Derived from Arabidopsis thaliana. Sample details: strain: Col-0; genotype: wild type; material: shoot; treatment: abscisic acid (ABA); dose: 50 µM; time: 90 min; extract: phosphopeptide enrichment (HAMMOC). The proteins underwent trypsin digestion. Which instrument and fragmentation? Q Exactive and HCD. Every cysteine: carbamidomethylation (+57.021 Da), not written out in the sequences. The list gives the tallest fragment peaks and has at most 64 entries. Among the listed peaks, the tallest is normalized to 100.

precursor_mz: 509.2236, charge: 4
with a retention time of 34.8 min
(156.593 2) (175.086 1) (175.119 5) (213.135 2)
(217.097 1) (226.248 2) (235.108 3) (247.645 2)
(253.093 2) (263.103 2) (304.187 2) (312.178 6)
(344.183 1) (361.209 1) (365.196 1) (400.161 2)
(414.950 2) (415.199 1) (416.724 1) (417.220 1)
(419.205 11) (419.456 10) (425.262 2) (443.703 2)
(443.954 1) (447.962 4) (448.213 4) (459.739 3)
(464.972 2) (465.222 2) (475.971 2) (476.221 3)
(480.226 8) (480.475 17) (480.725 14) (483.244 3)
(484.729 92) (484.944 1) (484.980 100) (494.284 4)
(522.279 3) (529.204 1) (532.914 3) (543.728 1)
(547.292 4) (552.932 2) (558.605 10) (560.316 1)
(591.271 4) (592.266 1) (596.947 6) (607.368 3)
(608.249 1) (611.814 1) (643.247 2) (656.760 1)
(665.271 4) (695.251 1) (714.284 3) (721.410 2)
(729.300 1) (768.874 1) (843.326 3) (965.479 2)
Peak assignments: y2++ 156.593, y1 175.119, y3++ 213.135, a2 235.108, y4-H3PO4++ 247.645, internal DH 253.093, b2 263.103, y5-H3PO4++ 304.187, y2 312.178, y6-H3PO4++ 361.209, b3 400.161, y3 425.262, y8-H3PO4++ 483.244, prec-H3PO4++++ 484.729, prec-H3PO4++++ 13C 484.980, y4-H3PO4 494.284, b4 529.204, b9++ 543.728, y9-H3PO4++ 547.292, y4 592.266, y5-H3PO4 607.368, b10++ 608.249, y10-H3PO4++ 611.814, b5 643.247, b11-NH3++ 656.760, b11++ 665.271, b6 714.284, y6-H3PO4 721.410, y13-H3PO4++ 768.874, b7 843.326, y8-H3PO4 965.479
Candidate sequences:
  FDHENAEKDENLS[Phospho]LHR 99%
Mods: phosphorylation on S13 | Molecular formula: C82H125N26O33P | Precursor error: +0.6 ppm | Share of listed intensity explained: 68% | Cleavages seen: 13 of 15 | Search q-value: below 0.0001 | Neutral mass: 2032.865 Da | Residues whose order the peaks leave open: F1-D2, K8-D9